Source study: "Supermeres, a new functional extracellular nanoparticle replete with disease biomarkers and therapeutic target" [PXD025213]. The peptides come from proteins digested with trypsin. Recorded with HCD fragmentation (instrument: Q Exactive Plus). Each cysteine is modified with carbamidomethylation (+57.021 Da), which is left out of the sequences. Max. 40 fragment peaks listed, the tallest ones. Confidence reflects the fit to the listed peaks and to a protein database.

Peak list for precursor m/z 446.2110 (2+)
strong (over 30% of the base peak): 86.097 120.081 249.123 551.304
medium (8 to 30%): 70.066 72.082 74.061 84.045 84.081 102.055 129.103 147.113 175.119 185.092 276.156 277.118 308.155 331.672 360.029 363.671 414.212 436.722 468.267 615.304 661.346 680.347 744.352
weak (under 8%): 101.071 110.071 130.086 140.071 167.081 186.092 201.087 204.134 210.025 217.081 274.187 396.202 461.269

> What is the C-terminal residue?
R = arginine.

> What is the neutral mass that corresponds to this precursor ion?
Neutral mass = 2 × (m/z − 1.00728) = 890.407 Da.

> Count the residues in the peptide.
Peptide length = 7 residues.

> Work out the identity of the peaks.
immonium F	120.081
a2	249.123
y5-CH4SO	551.304
y1	175.119
y4	468.267
immonium E	102.055
y5	615.304
b2	277.118
y6-CH4SO	680.347
immonium V	72.082
precursor-CH4SO^2	414.212
y5-CH4SO^2	276.156
y6-H2O^2	363.671
immonium E-H2O	84.045
y5^2	308.155
y6	744.352
immonium H	110.071
y2	274.187

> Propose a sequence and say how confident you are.
FEM[+15.9949]GHVR
Probability: 0.99
Also possible: -

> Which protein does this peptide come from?
Procollagen-lysine,2-oxoglutarate 5-dioxygenase 1 (PLOD1, Q02809), residues 221 to 227.

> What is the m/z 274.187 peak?
m/z: 274.187 | Ion: y2 | Description: the last 2 residues (VR), charge 1+

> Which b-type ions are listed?
b2.